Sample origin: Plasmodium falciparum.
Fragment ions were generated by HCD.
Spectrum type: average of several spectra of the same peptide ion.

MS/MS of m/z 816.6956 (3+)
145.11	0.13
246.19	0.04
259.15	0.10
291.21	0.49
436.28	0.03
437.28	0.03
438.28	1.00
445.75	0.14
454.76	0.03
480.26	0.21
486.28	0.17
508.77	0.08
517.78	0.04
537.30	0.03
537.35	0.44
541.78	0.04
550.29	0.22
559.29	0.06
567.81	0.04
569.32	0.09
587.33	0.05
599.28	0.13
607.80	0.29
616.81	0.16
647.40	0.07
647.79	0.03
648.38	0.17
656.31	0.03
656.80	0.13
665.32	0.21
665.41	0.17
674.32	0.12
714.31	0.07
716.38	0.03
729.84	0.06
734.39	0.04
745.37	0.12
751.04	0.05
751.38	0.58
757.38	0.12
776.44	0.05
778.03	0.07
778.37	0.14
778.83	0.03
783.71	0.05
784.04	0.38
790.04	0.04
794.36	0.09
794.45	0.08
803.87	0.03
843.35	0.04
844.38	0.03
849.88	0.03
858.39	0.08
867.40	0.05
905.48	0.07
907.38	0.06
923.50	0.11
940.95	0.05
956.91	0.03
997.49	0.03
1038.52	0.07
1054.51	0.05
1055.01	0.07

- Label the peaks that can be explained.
  291.21 [y1], 438.28 [y2], 537.35 [y3], 665.41 [y4], 794.45 [y5], 923.50 [y6], 1038.52 [y7], 259.15 [b1], 486.28 [b3], 587.33 [b4], 734.39 [b5], 445.75 [b6(2+)], 647.40 [y4-H2O], 648.38 [y4-NH3], 776.44 [y5-H2O], 905.48 [y6-H2O], 569.32 [b4-H2O], 716.38 [b5-H2O], 480.26 [b7-H3PO4(2+)], 508.77 [b8-H3PO4(2+)], 599.28 [b9-H3PO4(2+)], 656.80 [b10-H3PO4(2+)], 714.31 [b11-H3PO4(2+)], 778.83 [b12-H3PO4(2+)], 843.35 [b13-H3PO4(2+)], 907.38 [b14-H3PO4(2+)], 956.91 [b15-H3PO4(2+)], 784.04 [precursor-H3PO4(3+)], 145.11 [intact tag]

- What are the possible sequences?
  [+144.1021]-NINTFRS[+79.9663]GT[+79.9663]DDEEQVFK[+144.1021] (99%)